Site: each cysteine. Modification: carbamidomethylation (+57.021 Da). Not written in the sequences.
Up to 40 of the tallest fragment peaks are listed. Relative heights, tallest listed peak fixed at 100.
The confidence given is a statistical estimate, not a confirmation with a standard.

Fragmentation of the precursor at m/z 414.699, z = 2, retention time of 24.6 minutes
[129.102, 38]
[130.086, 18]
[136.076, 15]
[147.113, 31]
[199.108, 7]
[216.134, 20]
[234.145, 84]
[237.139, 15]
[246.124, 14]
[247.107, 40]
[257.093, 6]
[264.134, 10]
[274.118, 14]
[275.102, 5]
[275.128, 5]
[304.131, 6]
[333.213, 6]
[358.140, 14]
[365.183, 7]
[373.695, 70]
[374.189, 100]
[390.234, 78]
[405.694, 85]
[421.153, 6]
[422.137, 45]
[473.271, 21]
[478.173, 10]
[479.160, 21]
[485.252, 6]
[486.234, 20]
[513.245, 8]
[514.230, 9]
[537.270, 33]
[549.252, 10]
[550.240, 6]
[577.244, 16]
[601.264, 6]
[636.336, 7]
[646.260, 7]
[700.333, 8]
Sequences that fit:
1. QYM[Oxidation]GVSK [0.99]
Mods: oxidation on M3
Intensity explained: 62%
Cleavages seen: 6 of 6
Protein match: U3 small nucleolar RNA-associated protein 4 homolog (UTP4, Q969X6)
Position in protein: 187-193
Observed mass: 827.383 Da
Order not fixed by the main ion series: none
Peak annotations: y1-18 129.102, y1-17 130.086, immonium Y 136.076, y1 147.113, y2-18 216.134, y2 234.145, a2 264.134, b2-18 274.118, b2-17 275.102, int. M[Oxidation]GV 304.131, y3 333.213, y4 390.234, parent-18^2 405.694, b3-18 421.153, b3-17 422.137, y5-64 473.271, b4-18 478.173, b4-17 479.160, y5 537.270, b5-18 577.244, y6-64 636.336, y6 700.333

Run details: In terms of species, the sample is from Homo sapiens. Peptides were produced with trypsin as the protease. The peptide ions were fragmented by HCD.